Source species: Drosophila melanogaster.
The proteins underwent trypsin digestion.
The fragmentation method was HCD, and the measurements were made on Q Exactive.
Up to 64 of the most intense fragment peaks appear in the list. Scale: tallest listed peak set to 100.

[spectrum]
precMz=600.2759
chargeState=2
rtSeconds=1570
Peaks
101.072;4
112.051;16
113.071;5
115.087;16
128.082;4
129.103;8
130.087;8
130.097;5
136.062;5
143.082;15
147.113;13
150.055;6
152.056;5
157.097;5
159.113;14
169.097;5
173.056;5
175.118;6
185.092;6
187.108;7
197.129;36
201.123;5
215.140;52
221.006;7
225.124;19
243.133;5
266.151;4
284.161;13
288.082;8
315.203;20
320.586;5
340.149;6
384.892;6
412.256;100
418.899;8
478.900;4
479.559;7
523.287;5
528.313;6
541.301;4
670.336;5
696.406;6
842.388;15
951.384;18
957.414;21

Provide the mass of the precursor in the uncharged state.
The neutral mass is 1198.537 Da, from (m/z − 1.00728) × 2.

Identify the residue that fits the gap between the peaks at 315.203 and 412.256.
Observed 97.053, residue mass 97.053, matched to proline (P).

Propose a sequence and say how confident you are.
ELDGDEEPPAK
Match probability: 99%

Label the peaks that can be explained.
y4 = 412.256; a2 = 215.140; y9 = 957.414; y3 = 315.203; b2-H2O = 225.124; y8 = 842.388; y1 = 147.113; internal DGD = 288.082; y1-H2O = 129.103; y1-NH3 = 130.087; b3-H2O = 340.149; internal DG = 173.056; b2 = 243.133; y2-NH3 = 201.123; y5-H2O = 523.287; y6 = 670.336; internal PA = 169.097; internal PPA = 266.151; y5 = 541.301

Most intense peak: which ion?
The ion y4 gives the peak at m/z 412.256; it corresponds to the last 4 residues (PPAK), charge 1+.

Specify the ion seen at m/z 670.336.
At m/z 670.336: y6, corresponding to the last 6 residues (EEPPAK), charge 1+.

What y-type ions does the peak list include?
y1, y3, y4, y5, y6, y8 and y9.